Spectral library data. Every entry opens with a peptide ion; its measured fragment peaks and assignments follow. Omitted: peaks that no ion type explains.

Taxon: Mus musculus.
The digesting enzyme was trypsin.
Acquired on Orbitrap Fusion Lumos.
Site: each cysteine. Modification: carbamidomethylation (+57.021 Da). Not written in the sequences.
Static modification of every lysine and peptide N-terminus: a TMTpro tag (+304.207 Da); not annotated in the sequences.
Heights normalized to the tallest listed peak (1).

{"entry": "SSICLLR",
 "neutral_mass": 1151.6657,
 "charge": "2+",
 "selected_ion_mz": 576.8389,
 "ms2": [[158.092, 0.166, "y1-NH3"], [175.118, 1.000, "y1"], [271.176, 0.151, "y2-NH3"], [288.202, 0.101, "y2"], [305.214, 0.201, "tag ion"], [479.278, 0.105, "b2"], [592.362, 0.214, "b3"], [752.392, 0.301, "b4"], [761.433, 0.060, "y6"], [865.474, 0.086, "b5"], [1152.671, 0.988, "p"]]}
How sure: 99%

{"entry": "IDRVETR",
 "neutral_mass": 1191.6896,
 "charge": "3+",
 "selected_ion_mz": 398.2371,
 "ms2": [[112.087, 0.162, "immonium R-NH3"], [158.092, 0.262, "y1-NH3"], [175.119, 0.674, "y1"], [229.118, 0.067, "internal-VE"], [259.140, 0.168, "y2-NH3"], [276.166, 1.000, "y2"], [305.214, 0.648, "tag ion"], [385.219, 0.104, "internal-RVE"], [387.199, 0.113, "y3-H2O"], [390.303, 0.110, "a1"], [405.209, 0.222, "y3"], [418.298, 0.188, "b1"], [504.277, 0.370, "y4"], [533.325, 0.088, "b2"], [643.351, 0.264, "y5-NH3"], [660.378, 0.399, "y5"], [689.425, 0.109, "b3"], [758.378, 0.629, "y6-NH3"], [1192.695, 0.102, "p"]]}
How sure: 99%

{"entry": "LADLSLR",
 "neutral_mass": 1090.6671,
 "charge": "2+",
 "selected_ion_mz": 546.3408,
 "ms2": [[158.092, 0.126, "y1-NH3"], [175.119, 0.544, "y1"], [271.176, 0.160, "y2-NH3"], [288.203, 0.063, "y2"], [305.214, 0.277, "tag ion"], [358.208, 0.066, "y3-NH3"], [375.235, 0.048, "y3"], [390.303, 0.129, "a1"], [418.298, 0.357, "b1"], [470.308, 0.055, "y4-H2O"], [471.292, 0.047, "y4-NH3"], [488.319, 1.000, "y4"], [489.335, 0.137, "b2"], [603.345, 0.062, "y5"], [604.362, 0.463, "b3"], [674.383, 0.062, "y6"], [717.444, 0.173, "b4"], [786.466, 0.129, "b5-H2O"], [804.477, 0.174, "b5"], [1091.674, 0.485, "p"]]}
How sure: 99%